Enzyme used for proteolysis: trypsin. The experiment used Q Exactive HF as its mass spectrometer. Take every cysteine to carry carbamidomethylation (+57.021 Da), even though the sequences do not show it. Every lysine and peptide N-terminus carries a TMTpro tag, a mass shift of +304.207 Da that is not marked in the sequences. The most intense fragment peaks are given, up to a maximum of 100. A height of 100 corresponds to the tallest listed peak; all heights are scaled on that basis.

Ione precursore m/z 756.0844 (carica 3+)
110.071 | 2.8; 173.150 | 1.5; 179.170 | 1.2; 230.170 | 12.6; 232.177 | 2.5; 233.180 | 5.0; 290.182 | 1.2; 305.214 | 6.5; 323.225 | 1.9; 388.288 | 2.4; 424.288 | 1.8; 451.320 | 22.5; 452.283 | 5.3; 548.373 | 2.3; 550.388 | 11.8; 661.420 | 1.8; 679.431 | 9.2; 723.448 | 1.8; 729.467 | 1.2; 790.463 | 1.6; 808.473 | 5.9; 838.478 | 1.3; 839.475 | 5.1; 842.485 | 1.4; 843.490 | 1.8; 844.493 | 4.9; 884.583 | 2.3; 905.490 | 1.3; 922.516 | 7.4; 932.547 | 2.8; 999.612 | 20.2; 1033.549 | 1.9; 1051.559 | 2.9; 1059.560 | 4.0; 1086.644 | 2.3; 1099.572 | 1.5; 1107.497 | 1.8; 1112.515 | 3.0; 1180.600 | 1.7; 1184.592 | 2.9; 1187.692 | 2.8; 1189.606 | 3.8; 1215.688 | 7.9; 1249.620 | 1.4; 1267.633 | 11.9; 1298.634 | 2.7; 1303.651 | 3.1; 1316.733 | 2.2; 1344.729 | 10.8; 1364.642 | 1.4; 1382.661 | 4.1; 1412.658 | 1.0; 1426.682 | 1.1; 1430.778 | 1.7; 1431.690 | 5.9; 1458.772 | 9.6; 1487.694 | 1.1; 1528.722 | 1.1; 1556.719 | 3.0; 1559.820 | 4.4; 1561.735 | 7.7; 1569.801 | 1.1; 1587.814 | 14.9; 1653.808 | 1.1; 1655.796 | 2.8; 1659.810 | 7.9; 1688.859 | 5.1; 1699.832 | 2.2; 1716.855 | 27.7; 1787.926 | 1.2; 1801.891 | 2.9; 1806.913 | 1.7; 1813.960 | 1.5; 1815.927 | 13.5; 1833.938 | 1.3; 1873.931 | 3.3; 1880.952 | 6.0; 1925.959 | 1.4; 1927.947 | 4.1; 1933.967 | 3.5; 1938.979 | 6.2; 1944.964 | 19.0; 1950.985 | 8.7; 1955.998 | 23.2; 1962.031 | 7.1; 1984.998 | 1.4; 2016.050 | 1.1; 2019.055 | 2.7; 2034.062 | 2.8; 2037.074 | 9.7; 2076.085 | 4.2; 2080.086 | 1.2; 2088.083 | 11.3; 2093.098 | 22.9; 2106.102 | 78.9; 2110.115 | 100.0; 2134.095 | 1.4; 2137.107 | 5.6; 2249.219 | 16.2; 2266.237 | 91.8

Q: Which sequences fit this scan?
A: {"FKDSEENEEVK": "99%"}

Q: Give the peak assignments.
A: tag ion 305.214, a1 424.288, y1 451.320, b1 452.283, y2 550.388, y3-H2O 661.420, y3 679.431, y4-H2O 790.463, y4 808.473, b2 884.583, y5-NH3 905.490, y5 922.516, b3 999.612, y6-H2O 1033.549, y6 1051.559, b4 1086.644, y7 1180.600, a5 1187.692, b5 1215.688, y8-H2O 1249.620, y8 1267.633, a6 1316.733, b6 1344.729, y9-H2O 1364.642, y9 1382.661, a7 1430.778, b7 1458.772, a8 1559.820, b8-H2O 1569.801, b8 1587.814, a9 1688.859, b9-NH3 1699.832, b9 1716.855, a10 1787.926, b10 1815.927, prec 2266.237

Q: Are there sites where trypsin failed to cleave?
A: n = 1; after K2.

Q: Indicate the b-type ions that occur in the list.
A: b1, b2, b3, b4, b5, b6, b7, b8, b9 and b10.

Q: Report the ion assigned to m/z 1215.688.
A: The signal at m/z 1215.688 corresponds to b5, namely the first 5 residues (FKDSE), charge 1+.